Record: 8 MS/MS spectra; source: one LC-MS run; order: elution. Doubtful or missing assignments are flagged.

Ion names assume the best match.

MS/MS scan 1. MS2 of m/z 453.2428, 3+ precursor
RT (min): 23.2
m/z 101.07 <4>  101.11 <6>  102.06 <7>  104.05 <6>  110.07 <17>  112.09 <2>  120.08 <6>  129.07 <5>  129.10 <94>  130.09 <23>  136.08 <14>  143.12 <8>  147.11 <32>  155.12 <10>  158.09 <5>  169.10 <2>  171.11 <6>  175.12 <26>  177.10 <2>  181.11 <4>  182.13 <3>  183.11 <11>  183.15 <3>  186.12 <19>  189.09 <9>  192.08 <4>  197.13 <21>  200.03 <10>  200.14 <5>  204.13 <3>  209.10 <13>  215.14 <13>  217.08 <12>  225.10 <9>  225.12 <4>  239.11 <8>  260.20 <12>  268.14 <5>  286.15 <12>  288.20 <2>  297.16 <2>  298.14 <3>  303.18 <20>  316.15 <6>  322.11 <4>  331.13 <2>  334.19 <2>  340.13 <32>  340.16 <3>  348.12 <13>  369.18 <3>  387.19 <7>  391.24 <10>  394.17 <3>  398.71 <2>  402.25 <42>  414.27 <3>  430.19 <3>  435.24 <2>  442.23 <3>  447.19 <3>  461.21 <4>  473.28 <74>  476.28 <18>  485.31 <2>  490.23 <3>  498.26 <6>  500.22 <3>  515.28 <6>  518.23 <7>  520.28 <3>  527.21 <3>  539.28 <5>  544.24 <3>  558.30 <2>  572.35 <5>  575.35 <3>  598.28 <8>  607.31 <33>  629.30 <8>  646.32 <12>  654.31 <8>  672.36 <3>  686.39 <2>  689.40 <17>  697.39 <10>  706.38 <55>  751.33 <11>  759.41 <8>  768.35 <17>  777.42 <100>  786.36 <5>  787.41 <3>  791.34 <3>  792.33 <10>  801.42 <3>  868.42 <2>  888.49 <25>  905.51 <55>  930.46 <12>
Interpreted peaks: y4 473.28; y3 402.25; y1 175.12; y2 303.18; b7-H2O 768.35; a2 215.14; y2-NH3 286.15; y8 930.46; b6-H2O 654.31; a1 102.06; imm(K) 101.11; y5 572.35; b5-H2O 539.28; b7 786.36; y1-NH3 158.09; b2-H2O 225.12; imm(Q) 101.07; int. GKEN[+0.9840] 430.19; y7 801.42; imm(R-NH3) 112.09; y6 686.39; y10++ 558.30
Best hit: EIGKEN[+0.9840]NVAVQR
Reliability: 95%
Share of listed intensity explained: 23%
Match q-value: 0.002
Stretches of unproven order: E1-I2, G3-K4

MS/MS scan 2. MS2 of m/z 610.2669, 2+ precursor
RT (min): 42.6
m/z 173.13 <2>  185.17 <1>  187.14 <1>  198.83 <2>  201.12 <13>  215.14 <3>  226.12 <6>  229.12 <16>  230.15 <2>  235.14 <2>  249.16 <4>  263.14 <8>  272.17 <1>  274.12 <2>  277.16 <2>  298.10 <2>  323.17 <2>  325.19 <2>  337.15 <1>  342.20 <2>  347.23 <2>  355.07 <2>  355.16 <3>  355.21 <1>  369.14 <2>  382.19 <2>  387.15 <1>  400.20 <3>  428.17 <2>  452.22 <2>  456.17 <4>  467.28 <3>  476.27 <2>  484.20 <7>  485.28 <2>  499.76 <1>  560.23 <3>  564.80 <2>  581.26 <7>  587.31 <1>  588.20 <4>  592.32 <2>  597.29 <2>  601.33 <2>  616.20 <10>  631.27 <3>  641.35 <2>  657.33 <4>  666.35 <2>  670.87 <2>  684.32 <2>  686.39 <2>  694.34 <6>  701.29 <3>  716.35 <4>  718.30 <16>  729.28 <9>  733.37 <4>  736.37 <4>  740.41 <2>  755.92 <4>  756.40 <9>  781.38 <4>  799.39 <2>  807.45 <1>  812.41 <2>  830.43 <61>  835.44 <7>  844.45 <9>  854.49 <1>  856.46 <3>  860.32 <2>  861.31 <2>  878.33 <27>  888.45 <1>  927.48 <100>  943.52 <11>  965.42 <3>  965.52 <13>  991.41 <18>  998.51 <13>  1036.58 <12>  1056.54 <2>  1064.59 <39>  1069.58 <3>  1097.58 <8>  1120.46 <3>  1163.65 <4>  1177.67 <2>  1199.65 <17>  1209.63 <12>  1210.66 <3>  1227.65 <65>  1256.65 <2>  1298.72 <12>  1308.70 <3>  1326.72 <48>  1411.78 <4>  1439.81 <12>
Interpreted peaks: y7 878.33; y8 991.41; b2 229.12; y6 718.30; a2 201.12; y2 263.14; y9 1120.46; y4 560.23; y5 631.27; y3 400.20; y3-H2O 382.19; b3 342.20; y7-H2O 860.32
Best hit: VEIC[+57.0215]SAC[+57.0215]HPF
Reliability: 99%
Share of listed intensity explained: 15%
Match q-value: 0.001
Cleavage: one end was not made by the enzyme
Stretches of unproven order: P9-F10

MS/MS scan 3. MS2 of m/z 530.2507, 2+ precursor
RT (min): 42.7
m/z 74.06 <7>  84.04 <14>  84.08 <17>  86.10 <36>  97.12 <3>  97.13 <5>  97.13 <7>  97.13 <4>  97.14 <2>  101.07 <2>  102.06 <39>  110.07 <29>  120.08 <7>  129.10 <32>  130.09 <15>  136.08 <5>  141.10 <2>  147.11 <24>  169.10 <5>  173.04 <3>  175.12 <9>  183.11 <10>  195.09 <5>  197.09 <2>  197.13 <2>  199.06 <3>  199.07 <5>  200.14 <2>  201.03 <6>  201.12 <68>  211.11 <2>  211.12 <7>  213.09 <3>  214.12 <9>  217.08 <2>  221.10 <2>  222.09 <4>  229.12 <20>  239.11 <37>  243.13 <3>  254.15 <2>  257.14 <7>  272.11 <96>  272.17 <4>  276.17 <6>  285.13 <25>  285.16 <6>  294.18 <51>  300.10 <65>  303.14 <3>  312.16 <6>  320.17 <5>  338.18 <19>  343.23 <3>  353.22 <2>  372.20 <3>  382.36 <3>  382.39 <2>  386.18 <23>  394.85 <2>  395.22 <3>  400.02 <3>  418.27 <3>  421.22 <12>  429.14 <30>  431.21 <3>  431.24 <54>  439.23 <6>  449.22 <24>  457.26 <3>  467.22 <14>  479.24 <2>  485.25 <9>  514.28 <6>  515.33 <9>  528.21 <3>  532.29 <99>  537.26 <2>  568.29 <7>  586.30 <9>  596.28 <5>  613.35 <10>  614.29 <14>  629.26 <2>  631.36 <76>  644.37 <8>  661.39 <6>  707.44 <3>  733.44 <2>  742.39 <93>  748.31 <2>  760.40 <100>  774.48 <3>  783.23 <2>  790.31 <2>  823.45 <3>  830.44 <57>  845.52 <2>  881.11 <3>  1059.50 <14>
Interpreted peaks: y6 760.40; y4 532.29; a3 272.11; y6-H2O 742.39; y5 631.36; int. VT 201.12; b3 300.10; y3 431.24; y2 294.18; imm(E) 102.06; int. TH 239.11; y1-H2O 129.10; b4 429.14; imm(H) 110.07; int. HF 285.13; y1 147.11; int. THF 386.18; int. VE 229.12; int. VTH 338.18; imm(K-NH3) 84.08; y1-NH3 130.09; int. EVTH 467.22; precursor 1059.50; imm(E-H2O) 84.04; y5-H2O 613.35; int. VT-H2O 183.11; int. VTHF 485.25; int. TH-CO 211.12; imm(T) 74.06; int. HF-CO 257.14; imm(F) 120.08; y4-H2O 514.28; b2 201.03; y2-H2O 276.17; int. VTH-H2O 320.17; b5 528.21; a2 173.04; int. VE-H2O 211.11; b7-H2O 748.31; int. TH-H2O 221.10; b6 629.26
Best hit: C[+39.9949]GVEVTHFK
Reliability: 75%

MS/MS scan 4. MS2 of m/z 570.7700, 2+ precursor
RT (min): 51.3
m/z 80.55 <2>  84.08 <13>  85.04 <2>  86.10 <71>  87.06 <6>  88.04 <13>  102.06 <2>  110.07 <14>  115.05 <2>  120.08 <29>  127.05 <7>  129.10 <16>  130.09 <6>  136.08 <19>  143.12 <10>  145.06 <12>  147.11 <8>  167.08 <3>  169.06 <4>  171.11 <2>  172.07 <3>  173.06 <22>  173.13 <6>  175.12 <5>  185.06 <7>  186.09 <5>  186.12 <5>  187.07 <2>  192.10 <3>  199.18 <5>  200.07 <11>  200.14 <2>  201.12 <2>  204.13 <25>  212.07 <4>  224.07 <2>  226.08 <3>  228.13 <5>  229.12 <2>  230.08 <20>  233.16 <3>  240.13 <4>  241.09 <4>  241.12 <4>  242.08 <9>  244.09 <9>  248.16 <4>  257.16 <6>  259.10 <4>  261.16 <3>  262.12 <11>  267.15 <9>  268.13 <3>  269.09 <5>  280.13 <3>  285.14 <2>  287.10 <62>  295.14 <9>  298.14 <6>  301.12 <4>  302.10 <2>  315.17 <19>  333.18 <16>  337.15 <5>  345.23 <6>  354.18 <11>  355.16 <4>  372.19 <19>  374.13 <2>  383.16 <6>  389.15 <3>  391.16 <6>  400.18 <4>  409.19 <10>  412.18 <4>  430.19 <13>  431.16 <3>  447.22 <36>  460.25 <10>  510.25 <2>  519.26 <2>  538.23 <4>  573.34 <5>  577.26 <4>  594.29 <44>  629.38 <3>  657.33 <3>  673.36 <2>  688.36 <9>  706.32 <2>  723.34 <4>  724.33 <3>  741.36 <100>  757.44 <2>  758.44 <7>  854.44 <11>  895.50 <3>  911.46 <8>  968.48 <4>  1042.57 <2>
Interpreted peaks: y6 741.36; imm(L/I) 86.10; b4 287.10; y5 594.29; y4 447.22; imm(F) 120.08; y2 204.13; b2 173.06; b3 230.08; y3-H2O 315.17; a5 372.19; y1-H2O 129.10; y3 333.18; a1 88.04; y4-NH3 430.19; imm(K-NH3) 84.08; a2 145.06; y7 854.44; int. FN 262.12; int. GI-CO 143.12; int. FFN 409.19; int. NE 244.09; int. FF-CO 267.15; int. FF 295.14; y8 911.46; y1 147.11; int. FNE 391.16; y1-NH3 130.09; imm(N) 87.06; int. GGI 228.13; y2-H2O 186.12; b4-H2O 269.09; int. NEG 301.12; int. FFNE 538.23; y6-H2O 723.34; int. EG-H2O 169.06; a4 259.10; y5-NH3 577.26; y9 968.48; b3-H2O 212.07; b5 400.18; int. NE-H2O 226.08; y6-NH3 724.33; int. IF-CO 233.16; int. GGG 172.07; int. IF 261.16; int. EG 187.07; imm(E) 102.06; int. GI 171.11; int. GG 115.05
Best hit: DGGGIFFNEGK
Reliability: 99%
Share of listed intensity explained: 75%
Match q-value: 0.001
Cleavage: one end was not made by the enzyme
Stretches of unproven order: D1-G2

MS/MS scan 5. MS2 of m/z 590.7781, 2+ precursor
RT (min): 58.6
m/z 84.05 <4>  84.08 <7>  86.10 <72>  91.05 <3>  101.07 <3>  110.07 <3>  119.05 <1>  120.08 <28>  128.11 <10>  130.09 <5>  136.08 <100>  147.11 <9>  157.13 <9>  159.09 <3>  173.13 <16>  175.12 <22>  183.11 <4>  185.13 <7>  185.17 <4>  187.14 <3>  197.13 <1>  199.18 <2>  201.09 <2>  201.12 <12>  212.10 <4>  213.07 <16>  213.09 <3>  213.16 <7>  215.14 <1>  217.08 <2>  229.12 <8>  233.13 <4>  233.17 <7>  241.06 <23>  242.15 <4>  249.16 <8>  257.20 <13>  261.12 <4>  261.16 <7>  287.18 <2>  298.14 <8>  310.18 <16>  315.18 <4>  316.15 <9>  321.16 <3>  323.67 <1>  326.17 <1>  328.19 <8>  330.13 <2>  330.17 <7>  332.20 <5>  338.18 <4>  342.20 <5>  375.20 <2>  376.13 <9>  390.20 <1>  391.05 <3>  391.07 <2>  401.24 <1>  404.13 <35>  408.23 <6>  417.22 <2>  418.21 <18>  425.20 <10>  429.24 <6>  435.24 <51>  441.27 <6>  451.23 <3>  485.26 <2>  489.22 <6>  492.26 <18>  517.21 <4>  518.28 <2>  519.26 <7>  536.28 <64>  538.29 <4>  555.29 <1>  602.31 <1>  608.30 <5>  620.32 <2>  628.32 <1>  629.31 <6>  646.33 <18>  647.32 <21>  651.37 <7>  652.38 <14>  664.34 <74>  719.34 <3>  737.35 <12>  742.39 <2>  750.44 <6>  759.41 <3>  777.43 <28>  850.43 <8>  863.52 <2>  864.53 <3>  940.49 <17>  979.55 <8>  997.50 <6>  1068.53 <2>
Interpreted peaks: imm(Y) 136.08; y5 664.34; imm(L/I) 86.10; y4 536.28; y3 435.24; b3 404.13; y6 777.43; b2 241.06; y1 175.12; y5-NH3 647.32; y5-H2O 646.33; y3-NH3 418.21; y7 940.49; a2 213.07; a3 376.13; y4-NH3 519.26; a4 489.22; b4 517.21; int. PY-CO 233.13; int. LQ 242.15; imm(Q-NH3) 84.05; int. PY 261.12; y2 338.18; y2-NH3 321.16; y6-H2O 759.41; imm(Q) 101.07; y3-H2O 417.22; y4-H2O 518.28; y5-H2O++ 323.67
Best hit: C[+39.9949]PYLQTPYR
Reliability: 75%

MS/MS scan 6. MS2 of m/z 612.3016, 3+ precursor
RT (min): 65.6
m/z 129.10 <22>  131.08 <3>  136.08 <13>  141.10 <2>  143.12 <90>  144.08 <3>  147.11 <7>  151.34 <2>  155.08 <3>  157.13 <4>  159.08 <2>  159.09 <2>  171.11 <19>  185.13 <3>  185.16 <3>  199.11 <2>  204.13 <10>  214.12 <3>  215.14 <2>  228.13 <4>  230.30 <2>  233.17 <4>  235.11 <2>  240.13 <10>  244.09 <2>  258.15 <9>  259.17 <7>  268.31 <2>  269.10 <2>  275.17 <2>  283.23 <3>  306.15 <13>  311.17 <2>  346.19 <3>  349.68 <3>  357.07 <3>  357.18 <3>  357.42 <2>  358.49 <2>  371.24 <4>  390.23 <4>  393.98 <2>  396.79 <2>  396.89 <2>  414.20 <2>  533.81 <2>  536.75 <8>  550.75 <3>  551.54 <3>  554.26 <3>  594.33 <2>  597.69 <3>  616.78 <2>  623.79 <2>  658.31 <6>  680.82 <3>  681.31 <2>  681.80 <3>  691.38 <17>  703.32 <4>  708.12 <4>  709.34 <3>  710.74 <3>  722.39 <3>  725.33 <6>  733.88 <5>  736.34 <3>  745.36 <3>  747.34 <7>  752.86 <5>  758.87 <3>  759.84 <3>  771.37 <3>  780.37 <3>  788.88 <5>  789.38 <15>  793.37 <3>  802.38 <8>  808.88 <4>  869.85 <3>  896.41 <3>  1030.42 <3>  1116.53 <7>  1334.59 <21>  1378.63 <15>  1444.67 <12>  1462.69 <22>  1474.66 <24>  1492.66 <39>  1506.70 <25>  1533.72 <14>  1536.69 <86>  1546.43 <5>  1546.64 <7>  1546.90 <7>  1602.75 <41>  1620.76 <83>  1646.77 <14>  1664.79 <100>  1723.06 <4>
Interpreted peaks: y16 1664.79; a2 143.12; y1-H2O 129.10; b2 171.11; y7 691.38; y15++ 789.38; y16-H2O 1646.77; int. SAF 306.15; b3-H2O 240.13; y2 204.13; b3 258.15; y1 147.11; y4 390.23; y15-H2O++ 780.37; int. TTPG 357.18; y7++ 346.19; y6 594.33; y12++ 623.79; b4-H2O 311.17
Best hit: GISAFIVESTTPGFSVGK, carrying a calcium ion in place of two protons (+37.947 Da) at an undetermined site
Reliability: 90%

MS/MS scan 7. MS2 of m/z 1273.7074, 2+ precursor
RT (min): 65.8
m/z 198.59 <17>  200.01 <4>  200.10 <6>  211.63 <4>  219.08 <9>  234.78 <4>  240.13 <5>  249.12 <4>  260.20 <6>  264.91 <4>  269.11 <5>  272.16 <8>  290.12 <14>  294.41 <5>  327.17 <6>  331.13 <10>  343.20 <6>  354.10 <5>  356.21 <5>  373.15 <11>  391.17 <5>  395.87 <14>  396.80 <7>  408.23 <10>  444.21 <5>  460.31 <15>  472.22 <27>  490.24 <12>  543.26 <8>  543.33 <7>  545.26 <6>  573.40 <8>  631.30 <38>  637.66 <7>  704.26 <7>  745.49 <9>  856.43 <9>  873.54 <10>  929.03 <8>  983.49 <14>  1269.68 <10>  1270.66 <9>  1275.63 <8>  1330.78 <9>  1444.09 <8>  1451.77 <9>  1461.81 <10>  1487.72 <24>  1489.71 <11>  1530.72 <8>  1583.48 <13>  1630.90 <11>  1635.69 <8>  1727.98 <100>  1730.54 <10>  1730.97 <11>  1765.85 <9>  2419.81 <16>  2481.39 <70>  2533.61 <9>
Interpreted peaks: y17 1727.98; b5-H2O 472.22; y4 460.31; b3 290.12; b5 490.24; b4-H2O 373.15; y16 1630.90; y8 873.54; y7 745.49; b2 219.08; b6-H2O 543.26; int. ATV 272.16; y5 573.40; b4-CH4SO 327.17; int. AATV 343.20; y2 260.20; b4 391.17
Best hit: M[+15.9949]AATVAQKPGLMGQTAVQTAISILK picked at isotope +2
Reliability: 90%
Share of listed intensity explained: 36%
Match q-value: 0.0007
Stretches of unproven order: M1-A2, A6-K8, G10-V17, T19-A20, S22-I23, L24-K25

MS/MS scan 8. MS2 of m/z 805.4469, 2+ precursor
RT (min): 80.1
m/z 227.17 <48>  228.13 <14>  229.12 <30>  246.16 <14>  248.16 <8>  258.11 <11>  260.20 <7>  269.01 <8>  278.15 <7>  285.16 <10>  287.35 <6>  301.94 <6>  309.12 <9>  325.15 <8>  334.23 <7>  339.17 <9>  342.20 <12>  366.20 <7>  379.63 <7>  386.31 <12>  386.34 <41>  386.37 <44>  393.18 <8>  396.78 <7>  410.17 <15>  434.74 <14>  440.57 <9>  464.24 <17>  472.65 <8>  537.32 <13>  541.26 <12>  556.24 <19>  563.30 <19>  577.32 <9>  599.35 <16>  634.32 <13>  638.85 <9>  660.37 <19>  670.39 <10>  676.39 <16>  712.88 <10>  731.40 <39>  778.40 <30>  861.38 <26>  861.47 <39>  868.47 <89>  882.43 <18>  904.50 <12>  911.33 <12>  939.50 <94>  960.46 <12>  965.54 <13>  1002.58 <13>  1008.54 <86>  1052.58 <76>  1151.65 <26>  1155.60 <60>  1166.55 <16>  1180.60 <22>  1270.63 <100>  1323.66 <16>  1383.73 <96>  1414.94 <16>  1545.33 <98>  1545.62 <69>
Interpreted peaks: y10 1270.63; y11 1383.73; y8 1008.54; y9 1155.60; b2 227.17; b6-H2O 731.40; y7 861.47; y4 464.24; int. DFF 410.17; int. LLD 342.20; y5 577.32; y2 248.16
Best hit: ILLDFFNK[+42.0106]ITDTK
Reliability: 90%
Share of listed intensity explained: 32%
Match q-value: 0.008
Stretches of unproven order: N7-K8, T10-D11, T12-K13

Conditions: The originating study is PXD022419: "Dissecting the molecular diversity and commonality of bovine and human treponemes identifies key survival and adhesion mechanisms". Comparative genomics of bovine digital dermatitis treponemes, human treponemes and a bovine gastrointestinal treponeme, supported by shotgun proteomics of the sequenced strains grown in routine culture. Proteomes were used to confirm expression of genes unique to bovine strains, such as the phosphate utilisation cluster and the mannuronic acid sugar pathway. The sample: organism: Treponema phagedenis; material: cell pellet. Proteins were cut into peptides with trypsin. Data were collected on Q Exactive.